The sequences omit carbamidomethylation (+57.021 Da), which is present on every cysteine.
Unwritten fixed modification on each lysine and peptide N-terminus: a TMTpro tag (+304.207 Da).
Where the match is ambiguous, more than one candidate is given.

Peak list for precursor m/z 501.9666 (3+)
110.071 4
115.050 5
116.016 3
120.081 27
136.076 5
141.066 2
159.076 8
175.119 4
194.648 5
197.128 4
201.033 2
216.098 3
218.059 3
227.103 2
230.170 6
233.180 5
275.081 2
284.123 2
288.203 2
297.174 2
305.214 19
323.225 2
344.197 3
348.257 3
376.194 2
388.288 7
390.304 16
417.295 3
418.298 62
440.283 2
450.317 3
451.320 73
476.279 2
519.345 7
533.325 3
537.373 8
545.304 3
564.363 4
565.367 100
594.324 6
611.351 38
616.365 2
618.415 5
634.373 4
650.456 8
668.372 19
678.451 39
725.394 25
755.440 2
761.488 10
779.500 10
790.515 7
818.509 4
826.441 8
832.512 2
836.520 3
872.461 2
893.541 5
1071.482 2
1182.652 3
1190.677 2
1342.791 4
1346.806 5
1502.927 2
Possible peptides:
* IFLTGGCK | 0.99
Chemical formula: C56[13C]14H116N12[15N]4O17S | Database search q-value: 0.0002 | Protein: Kelch repeat and BTB (POZ) domain containing 3 (Predicted), isoform CRA_a (Kbtbd3, A6KQJ4)
Assignments:
451.320  y1
611.351  y2
668.372  y3
725.394  y4
826.441  y5
418.298  b1
565.367  b2
678.451  b3
779.500  b4
836.520  b5
893.541  b6
594.324  y2-NH3
761.488  b4-H2O
818.509  b5-H2O
390.304  a1
537.373  a2
650.456  a3
115.050  internal-GG
141.066  internal-TG-H2O
159.076  internal-TG
216.098  internal-TGG
218.059  internal-GC
275.081  internal-GGC
120.081  immonium F
305.214  tag ion

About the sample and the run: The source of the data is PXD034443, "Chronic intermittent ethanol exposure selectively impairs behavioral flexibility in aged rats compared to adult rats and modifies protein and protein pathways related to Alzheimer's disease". Taxon: Rattus norvegicus. Sample conditions: material: hippocampus; time: aged (70 weeks old at start); tmt mix: ethanol gavage and water gavage rats; fraction: 1. Digestion of the proteins employed trypsin. The mass spectrometer was Q Exactive HF.